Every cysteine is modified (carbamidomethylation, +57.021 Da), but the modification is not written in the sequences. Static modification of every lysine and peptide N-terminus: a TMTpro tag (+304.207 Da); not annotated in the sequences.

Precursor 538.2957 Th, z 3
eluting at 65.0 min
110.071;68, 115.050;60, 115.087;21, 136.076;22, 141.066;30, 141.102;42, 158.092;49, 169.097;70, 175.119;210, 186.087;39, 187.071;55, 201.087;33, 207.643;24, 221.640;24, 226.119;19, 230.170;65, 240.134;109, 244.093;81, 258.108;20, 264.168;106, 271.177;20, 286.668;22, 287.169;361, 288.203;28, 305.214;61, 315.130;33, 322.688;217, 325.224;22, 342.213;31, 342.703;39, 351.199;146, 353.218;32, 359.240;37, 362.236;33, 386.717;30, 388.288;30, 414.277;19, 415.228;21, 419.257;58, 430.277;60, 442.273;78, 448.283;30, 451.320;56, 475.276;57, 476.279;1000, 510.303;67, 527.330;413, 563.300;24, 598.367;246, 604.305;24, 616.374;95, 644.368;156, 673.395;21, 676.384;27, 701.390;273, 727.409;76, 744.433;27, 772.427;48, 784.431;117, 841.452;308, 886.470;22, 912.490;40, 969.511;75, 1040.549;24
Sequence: GGGPAGAGGEAPAALR
Confidence: confident, 99%
Not ruled out: nothing close
Mods: only the fixed ones
Elemental formula: C62[13C]7H114N20[15N]2O22
Error: -0.1 ppm
Source protein: Exosome complex component MTR3 (EXOSC6, Q5RKV6)
Organism: Homo sapiens
Neutral mass: 1611.865 Da
Peak annotations: {"115.050": "internal-GG", "141.102": "internal-PA-CO", "158.092": "y1-NH3", "169.097": "internal-PA", "175.119": "y1", "186.087": "internal-GAG", "187.071": "internal-GE", "201.087": "internal-EA", "226.119": "internal-GPA", "240.134": "internal-APA", "244.093": "internal-GGE", "258.108": "internal-GEA", "264.168": "y5²⁺", "271.177": "y2-NH3", "288.203": "y2", "305.214": "whole tag", "315.130": "internal-AGGE", "342.213": "y3-NH3", "353.218": "internal-PAAL", "359.240": "y3", "362.236": "b1", "419.257": "b2", "430.277": "y4", "448.283": "a3", "476.279": "b3", "510.303": "y5-NH3", "527.330": "y5", "598.367": "y6", "616.374": "a5", "644.368": "b5", "673.395": "a6", "701.390": "b6", "727.409": "y7", "744.433": "a7", "772.427": "b7", "784.431": "y8", "841.452": "y9", "886.470": "b9", "912.490": "y10", "969.511": "y11", "1040.549": "y12"}

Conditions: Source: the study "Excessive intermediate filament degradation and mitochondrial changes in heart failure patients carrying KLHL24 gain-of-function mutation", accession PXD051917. The sample comes from Homo sapiens. Proteins were digested with trypsin. Spectra were recorded on Orbitrap Exploris 480 using HCD fragmentation.